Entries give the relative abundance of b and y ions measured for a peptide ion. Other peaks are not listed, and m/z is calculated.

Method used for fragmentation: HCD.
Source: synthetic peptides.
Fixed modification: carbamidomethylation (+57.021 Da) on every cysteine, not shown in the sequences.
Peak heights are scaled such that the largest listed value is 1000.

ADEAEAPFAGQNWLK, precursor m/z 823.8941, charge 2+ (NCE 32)
1060.557 | 1000 (y9)
316.114 | 530 (b3)
187.071 | 370 (b2)
1131.595 | 270 (y10)
387.151 | 260 (b4)
745.399 | 220 (y6)
816.436 | 190 (y7)
560.319 | 170 (y4)
516.194 | 160 (b5)
147.113 | 120 (y1)
963.505 | 120 (y8)
260.197 | 110 (y2)
1260.637 | 110 (y11)
446.276 | 100 (y3)
530.782 | 90 (y9²⁺)
1331.674 | 70 (y12)
587.231 | 40 (b6)

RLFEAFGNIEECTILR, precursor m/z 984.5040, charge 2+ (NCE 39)
175.119 | 1000 (y1)
935.473 | 580 (b8)
791.408 | 300 (y6)
662.365 | 260 (y5)
1177.600 | 260 (b10)
1351.667 | 220 (y11)
1204.599 | 200 (y10)
821.430 | 180 (b7)
1422.705 | 180 (y12)
617.341 | 170 (b5)
1033.535 | 170 (y8)
288.203 | 160 (y2)
401.287 | 160 (y3)
546.303 | 150 (b4)
1698.816 | 150 (y14)
1048.557 | 120 (b9)
764.409 | 110 (b6)
1306.643 | 110 (b11)

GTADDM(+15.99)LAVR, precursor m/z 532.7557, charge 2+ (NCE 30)
835.398 | 1000 (y7)
906.435 | 750 (y8)
345.224 | 700 (y3)
720.371 | 610 (y6)
458.309 | 540 (y4)
159.076 | 500 (b2)
274.187 | 440 (y2)
175.119 | 420 (y1)
605.344 | 370 (y5)
453.721 | 260 (y8²⁺)
360.689 | 120 (y6²⁺)
418.203 | 100 (y7²⁺)
345.140 | 90 (b4)
504.245 | 80 (y9²⁺)
303.176 | 50 (y5²⁺)
230.114 | 30 (b3)
460.167 | 30 (b5)
607.203 | 10 (b6)

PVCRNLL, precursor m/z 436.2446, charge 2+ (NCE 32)
675.361 | 1000 (y5)
774.429 | 830 (y6)
627.303 | 240 (b5)
132.102 | 150 (y1)
314.155 | 130 (b5²⁺)
197.128 | 110 (b2)
515.330 | 70 (y4)
370.697 | 40 (b6²⁺)
740.387 | 40 (b6)
245.186 | 10 (y2)

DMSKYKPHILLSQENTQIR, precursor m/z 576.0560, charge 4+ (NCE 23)
771.411 | 1000 (b13²⁺)
631.352 | 952 (y5)
707.382 | 857 (b12²⁺)
517.309 | 714 (y4)
663.866 | 619 (b11²⁺)
835.932 | 571 (b14²⁺)
416.262 | 476 (y3)
760.395 | 476 (y6)
557.624 | 428 (b14³⁺)
629.321 | 381 (b16³⁺)
288.203 | 238 (y2)
175.119 | 190 (y1)
514.610 | 190 (b13³⁺)
595.638 | 190 (b15³⁺)
607.324 | 190 (b10²⁺)
471.923 | 143 (b12³⁺)
892.954 | 143 (b15²⁺)
259.158 | 95 (y4²⁺)
316.180 | 95 (y5²⁺)
380.701 | 95 (y6²⁺)
442.913 | 95 (b11³⁺)

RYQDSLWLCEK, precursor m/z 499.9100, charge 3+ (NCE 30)
735.349 | 1000 (y5)
650.289 | 810 (b5)
549.270 | 680 (y4)
763.373 | 560 (b6)
436.186 | 480 (y3)
563.257 | 470 (b4)
320.172 | 110 (b2)
448.230 | 110 (b3)
147.113 | 100 (y1)
848.433 | 100 (y6)
368.178 | 80 (y5²⁺)
276.155 | 70 (y2)
949.453 | 70 (b7)
325.648 | 50 (b5²⁺)
475.230 | 40 (b7²⁺)
224.619 | 20 (b3²⁺)
275.139 | 20 (y4²⁺)
282.132 | 20 (b4²⁺)
935.466 | 10 (y7)

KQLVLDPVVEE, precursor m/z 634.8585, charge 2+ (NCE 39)
697.424 | 1000 (b6)
148.060 | 582 (y1)
893.545 | 418 (b8)
469.313 | 327 (b4)
582.397 | 309 (b5)
370.245 | 200 (b3)
277.103 | 182 (y2)
397.742 | 146 (b7²⁺)
794.477 | 127 (b7)
257.161 | 109 (b2)
376.171 | 73 (y3)
349.216 | 55 (b6²⁺)
992.614 | 55 (b9)
572.293 | 36 (y5)

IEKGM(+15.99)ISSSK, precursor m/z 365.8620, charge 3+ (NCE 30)
725.350 | 1000 (y7)
408.209 | 977 (y4)
427.226 | 647 (y8²⁺)
491.747 | 494 (y9²⁺)
321.177 | 471 (y3)
521.293 | 471 (y5)
147.113 | 435 (y1)
234.145 | 400 (y2)
668.328 | 129 (y6)
575.286 | 82 (b5)
243.134 | 59 (b2)
853.445 | 59 (y8)

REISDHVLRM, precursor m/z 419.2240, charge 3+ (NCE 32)
601.294 | 1000 (b5)
419.243 | 740 (y3)
518.312 | 600 (y4)
369.680 | 220 (b6²⁺)
328.189 | 150 (y5²⁺)
738.353 | 120 (b6)
486.267 | 80 (b4)
655.371 | 80 (y5)
286.151 | 60 (b2)
399.235 | 60 (b3)
306.159 | 50 (y2)
770.398 | 20 (y6)
857.430 | 20 (y7)
150.058 | 10 (y1)
429.219 | 10 (y7²⁺)
475.756 | 10 (b8²⁺)
970.514 | 10 (y8)

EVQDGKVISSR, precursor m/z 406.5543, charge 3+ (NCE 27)
431.243 | 1000 (y8²⁺)
349.183 | 622 (y3)
462.267 | 610 (y4)
561.336 | 390 (y5)
373.730 | 281 (y7²⁺)
495.272 | 183 (y9²⁺)
175.119 | 61 (y1)
262.151 | 49 (y2)
345.219 | 49 (y6²⁺)
544.807 | 49 (y10²⁺)
746.452 | 49 (y7)
229.118 | 37 (b2)
861.479 | 37 (y8)
231.637 | 24 (y4²⁺)
689.430 | 24 (y6)

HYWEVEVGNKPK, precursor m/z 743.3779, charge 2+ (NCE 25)
1185.626 | 1000 (y10)
301.130 | 950 (b2)
244.166 | 410 (y2)
674.848 | 340 (y11²⁺)
999.547 | 300 (y9)
1242.590 | 250 (b10)
1348.690 | 180 (y11)
771.436 | 150 (y7)
844.362 | 140 (b6)
943.431 | 140 (b7)
616.251 | 120 (b4)
870.504 | 120 (y8)
487.209 | 100 (b3)
543.325 | 100 (y5)
1114.495 | 100 (b9)
670.325 | 80 (b11²⁺)
715.320 | 70 (b5)

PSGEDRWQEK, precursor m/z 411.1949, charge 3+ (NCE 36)
147.113 | 1000 (y1)
567.762 | 620 (y9²⁺)
524.246 | 370 (y8²⁺)
276.155 | 330 (y2)
185.092 | 260 (b2)
861.421 | 250 (y6)
431.214 | 230 (y6²⁺)
746.394 | 210 (y5)
990.464 | 150 (y7)
1047.485 | 130 (y8)
373.701 | 90 (y5²⁺)
495.736 | 70 (y7²⁺)
590.293 | 70 (y4)
404.214 | 50 (y3)
828.363 | 50 (b7)
242.114 | 40 (b3)

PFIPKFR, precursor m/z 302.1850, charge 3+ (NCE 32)
547.335 | 1000 (y4)
322.187 | 780 (y2)
245.128 | 630 (b2)
175.119 | 560 (y1)
450.282 | 420 (y3)
274.171 | 220 (y4²⁺)
358.213 | 60 (b3)
455.265 | 30 (b4)
660.419 | 20 (y5)